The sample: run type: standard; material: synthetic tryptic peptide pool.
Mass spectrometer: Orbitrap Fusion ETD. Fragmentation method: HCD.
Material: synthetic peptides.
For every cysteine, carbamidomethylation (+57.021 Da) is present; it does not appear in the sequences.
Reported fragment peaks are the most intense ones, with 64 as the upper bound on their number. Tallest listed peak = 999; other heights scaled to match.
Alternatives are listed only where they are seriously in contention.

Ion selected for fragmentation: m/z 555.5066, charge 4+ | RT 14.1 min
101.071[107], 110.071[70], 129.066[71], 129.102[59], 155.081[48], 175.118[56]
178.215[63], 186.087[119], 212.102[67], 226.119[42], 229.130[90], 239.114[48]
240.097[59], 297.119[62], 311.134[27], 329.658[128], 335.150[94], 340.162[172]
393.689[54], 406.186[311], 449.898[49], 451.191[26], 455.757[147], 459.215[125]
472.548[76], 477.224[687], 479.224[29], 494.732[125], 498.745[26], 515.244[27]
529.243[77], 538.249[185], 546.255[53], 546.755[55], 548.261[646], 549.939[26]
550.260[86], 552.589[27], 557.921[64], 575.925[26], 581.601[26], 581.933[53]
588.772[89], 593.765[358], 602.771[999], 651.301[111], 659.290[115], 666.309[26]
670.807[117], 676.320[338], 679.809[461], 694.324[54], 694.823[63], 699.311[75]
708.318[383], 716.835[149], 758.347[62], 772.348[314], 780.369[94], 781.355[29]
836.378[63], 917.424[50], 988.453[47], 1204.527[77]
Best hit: RGSYGSTAHASEPGGQQAAACR
Match confidence: 99%
Modified residues: only the fixed ones; Formula: C88H139N33O33S; Calculated mass: 2217.9934 Da; Order not fixed by the main ion series: R1-A8
Interpreted peaks: 175.118 (y1+); 335.150 (y2+); 406.186 (y3+); 477.224 (y4+); 239.114 (y4++); 548.261 (y5+); 676.320 (y6+); 780.369 (b8+); 917.424 (b9+); 459.215 (b9++); 988.453 (b10+); 494.732 (b10++); 538.249 (b11++); 1204.527 (b12+); 602.771 (b12++); 651.301 (b13++); 679.809 (b14++); 708.318 (b15++); 472.548 (b15+++); 772.348 (b16++); 836.378 (b17++); 557.921 (b17+++); 581.601 (b18+++); 659.290 (y6-NH3+); 529.243 (b11-H2O++); 593.765 (b12-H2O++); 670.807 (b14-H2O++); 699.311 (b15-H2O++); 155.081 (internal PG); 186.087 (internal GQ); 212.102 (internal PGG); 340.162 (internal PGGQ); 101.071 (Q immonium); 110.071 (H immonium); 581.933 (b18+++ iso1)